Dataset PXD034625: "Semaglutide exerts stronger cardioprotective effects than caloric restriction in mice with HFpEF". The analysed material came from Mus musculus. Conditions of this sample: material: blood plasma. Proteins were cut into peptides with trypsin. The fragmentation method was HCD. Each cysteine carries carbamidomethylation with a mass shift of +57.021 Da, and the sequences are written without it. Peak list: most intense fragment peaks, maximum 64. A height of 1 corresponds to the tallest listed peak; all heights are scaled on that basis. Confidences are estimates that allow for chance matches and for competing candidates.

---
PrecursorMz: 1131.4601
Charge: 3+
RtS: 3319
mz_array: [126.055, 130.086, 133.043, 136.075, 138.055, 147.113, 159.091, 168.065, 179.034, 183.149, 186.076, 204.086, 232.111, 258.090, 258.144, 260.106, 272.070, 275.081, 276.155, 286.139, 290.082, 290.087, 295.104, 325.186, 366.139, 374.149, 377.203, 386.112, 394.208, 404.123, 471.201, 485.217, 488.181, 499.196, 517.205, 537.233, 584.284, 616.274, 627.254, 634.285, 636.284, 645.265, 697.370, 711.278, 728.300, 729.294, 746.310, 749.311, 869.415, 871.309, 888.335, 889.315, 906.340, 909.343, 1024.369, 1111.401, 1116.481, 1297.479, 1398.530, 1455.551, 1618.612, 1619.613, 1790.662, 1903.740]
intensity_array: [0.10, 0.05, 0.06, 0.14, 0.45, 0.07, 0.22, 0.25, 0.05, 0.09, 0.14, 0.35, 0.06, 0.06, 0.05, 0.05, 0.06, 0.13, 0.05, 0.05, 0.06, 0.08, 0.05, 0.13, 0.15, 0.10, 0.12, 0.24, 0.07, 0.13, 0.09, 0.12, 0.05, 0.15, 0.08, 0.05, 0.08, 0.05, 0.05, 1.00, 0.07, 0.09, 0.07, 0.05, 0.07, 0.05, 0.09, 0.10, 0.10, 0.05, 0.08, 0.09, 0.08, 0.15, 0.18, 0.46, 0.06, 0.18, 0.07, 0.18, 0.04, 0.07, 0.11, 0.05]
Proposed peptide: ECNLQTCPINCVLGDYGTWSDCDPCTEK
Assignment confidence: confident, 99%
Formula: C138H210N38O52S5; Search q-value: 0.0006; Order not fixed by the main ion series: E1-C2, P8-I9, N10-V12, G14-D15
Ions assigned: 130.086 (y1-NH3); 133.043 (Imm-C(cam)); 136.075 (Imm-Y); 147.113 (y1); 159.091 (Imm-W); 232.111 (int(CV-CO)); 258.090 (int(CP)); 258.144 (y2-H2O); 260.106 (int(CV)); 272.070 (b2-H2O); 275.081 (int(CN)); 276.155 (y2); 286.139 (int(LGD)); 290.082 (b2); 325.186 (int(PIN)); 374.149 (int(NCV)); 377.203 (y3); 386.112 (b3-H2O); 404.123 (b3); 485.217 (int(CPIN)); 488.181 (int(PCTE)); 499.196 (b4-H2O); 517.205 (b4); 537.233 (y4); 584.284 (int(PINCV)); 616.274 (y5-H2O); 627.254 (b5-H2O); 634.285 (y5); 645.265 (b5); 697.370 (int(PINCVL)); 728.300 (b6-H2O); 746.310 (b6); 749.311 (y6); 888.335 (b7-H2O); 889.315 (b7-NH3); 906.340 (b7); 909.343 (y7); 1024.369 (y8); 1111.401 (y9); 1116.481 (b9); 1297.479 (y10); 1398.530 (y11); 1455.551 (y12); 1618.612 (y13); 1619.613 (y13 13C); 1790.662 (y15); 1903.740 (y16)